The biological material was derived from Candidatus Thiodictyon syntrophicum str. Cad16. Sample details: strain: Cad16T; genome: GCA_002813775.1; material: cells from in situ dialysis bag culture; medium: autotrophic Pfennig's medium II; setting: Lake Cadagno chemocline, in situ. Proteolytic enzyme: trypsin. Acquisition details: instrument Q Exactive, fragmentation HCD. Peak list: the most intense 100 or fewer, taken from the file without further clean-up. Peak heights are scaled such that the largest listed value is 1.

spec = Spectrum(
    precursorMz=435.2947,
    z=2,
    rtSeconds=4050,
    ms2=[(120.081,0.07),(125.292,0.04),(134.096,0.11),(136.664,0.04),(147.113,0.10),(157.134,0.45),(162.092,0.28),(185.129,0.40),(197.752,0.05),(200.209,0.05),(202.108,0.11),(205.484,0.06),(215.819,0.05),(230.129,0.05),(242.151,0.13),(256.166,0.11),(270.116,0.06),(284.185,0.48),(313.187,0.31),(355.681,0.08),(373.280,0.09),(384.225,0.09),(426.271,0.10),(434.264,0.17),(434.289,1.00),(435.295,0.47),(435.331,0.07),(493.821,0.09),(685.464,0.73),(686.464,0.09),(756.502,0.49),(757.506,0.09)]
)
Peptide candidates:
1) IAGLAALLK - near certain, 99%
Modified residues: none | Chemical formula: C41H76N10O10 | Intensity explained: 54% | Bond coverage: 6 of 8 | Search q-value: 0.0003
Peak identities: 147.113 [y1], 373.280 [y3], 685.464 [y7], 756.502 [y8], 185.129 [b2], 242.151 [b3], 426.271 [b5], 157.134 [a2], 435.295 [prec++], 256.166 [LAA internal], 313.187 [AGLA internal], 686.464 [y7 isotope], 757.506 [y8 isotope]